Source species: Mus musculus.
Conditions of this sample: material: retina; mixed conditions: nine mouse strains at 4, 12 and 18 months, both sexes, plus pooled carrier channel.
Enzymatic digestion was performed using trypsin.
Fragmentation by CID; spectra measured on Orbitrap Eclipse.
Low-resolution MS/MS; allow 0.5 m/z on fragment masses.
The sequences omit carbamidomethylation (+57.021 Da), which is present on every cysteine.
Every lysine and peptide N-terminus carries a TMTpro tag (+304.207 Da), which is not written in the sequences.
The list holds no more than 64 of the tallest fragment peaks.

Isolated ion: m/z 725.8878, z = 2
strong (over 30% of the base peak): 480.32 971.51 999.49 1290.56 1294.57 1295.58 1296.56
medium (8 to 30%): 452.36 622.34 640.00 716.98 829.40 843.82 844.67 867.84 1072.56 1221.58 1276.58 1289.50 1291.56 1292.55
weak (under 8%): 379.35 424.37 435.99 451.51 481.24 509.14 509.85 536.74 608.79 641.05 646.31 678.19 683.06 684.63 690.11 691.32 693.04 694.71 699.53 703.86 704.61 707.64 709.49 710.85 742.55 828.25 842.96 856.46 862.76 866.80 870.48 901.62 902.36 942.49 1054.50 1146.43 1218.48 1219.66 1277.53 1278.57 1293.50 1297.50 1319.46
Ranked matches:
1. FGISFDTFGR 99%
Elemental formula: C62[13C]7H100N14[15N]2O18 | Calculated mass: 1449.7577 Da | Precursor error: +2.3 ppm | Intensity explained: 42% | Bond coverage: 9 of 9 | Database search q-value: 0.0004 | Protein: Methionine--tRNA ligase, cytoplasmic (Mars1, Q68FL6) | Termini: one end was not made by the enzyme
Annotation: 379.35 = y3, 424.37 = a1, 452.36 = b1, 480.32 = y4, 622.34 = b3, 709.49 = b4, 716.98 = prec-H2O++, 829.40 = y7, 856.46 = b5, 942.49 = y8, 971.51 = b6, 999.49 = y9, 1054.50 = b7-H2O, 1072.56 = b7, 1219.66 = b8, 1276.58 = b9, 1277.53 = b9 13C